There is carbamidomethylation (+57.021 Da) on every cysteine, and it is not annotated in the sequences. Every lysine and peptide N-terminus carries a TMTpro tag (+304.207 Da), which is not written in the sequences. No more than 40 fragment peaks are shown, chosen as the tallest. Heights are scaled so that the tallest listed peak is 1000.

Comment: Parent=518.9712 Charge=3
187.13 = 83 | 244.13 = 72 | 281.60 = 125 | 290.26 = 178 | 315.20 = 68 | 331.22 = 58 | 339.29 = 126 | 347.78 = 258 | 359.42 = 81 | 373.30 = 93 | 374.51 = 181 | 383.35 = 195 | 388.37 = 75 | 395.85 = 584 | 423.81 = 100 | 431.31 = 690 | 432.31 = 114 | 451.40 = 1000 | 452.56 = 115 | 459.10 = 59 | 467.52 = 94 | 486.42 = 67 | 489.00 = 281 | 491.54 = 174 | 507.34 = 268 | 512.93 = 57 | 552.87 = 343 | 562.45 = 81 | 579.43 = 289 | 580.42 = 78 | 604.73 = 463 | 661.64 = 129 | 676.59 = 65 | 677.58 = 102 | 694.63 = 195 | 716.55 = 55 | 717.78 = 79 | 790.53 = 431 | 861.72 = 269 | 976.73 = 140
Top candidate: SVLGEADQK (99%)
Modifications: only the fixed ones | Mass error: +0.5 ppm | Explained intensity: 75% | Bonds covered: 7 of 8 | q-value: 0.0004 | From protein: Alanine--tRNA ligase, cytoplasmic (Aars1, Q8BGQ7) | Precursor neutral mass: 1553.892 Da
Explained peaks: y1 451.40, y2 579.43, y3 694.63, y4^2 383.35, b2 491.54, b3 604.73, b4 661.64, b5 790.53, b5^2 395.85, b6 861.72, b6^2 431.31, b7 976.73, b7^2 489.00, b8^2 552.87, y2-NH3 562.45, y3-H2O 676.59, y3-NH3 677.58, y4-H2O^2 374.51, y6-H2O^2 467.52, y1 13C 452.56, y2 13C 580.42

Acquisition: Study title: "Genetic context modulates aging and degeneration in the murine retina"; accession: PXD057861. The sample under study is from Mus musculus. Sample details: material: retina; mixed conditions: nine mouse strains at 4, 12 and 18 months, both sexes, plus pooled carrier channel. Proteins were subjected to digestion with trypsin. Which instrument and fragmentation? Orbitrap Eclipse and CID. Fragment masses are of low resolution, good to about 0.5 m/z.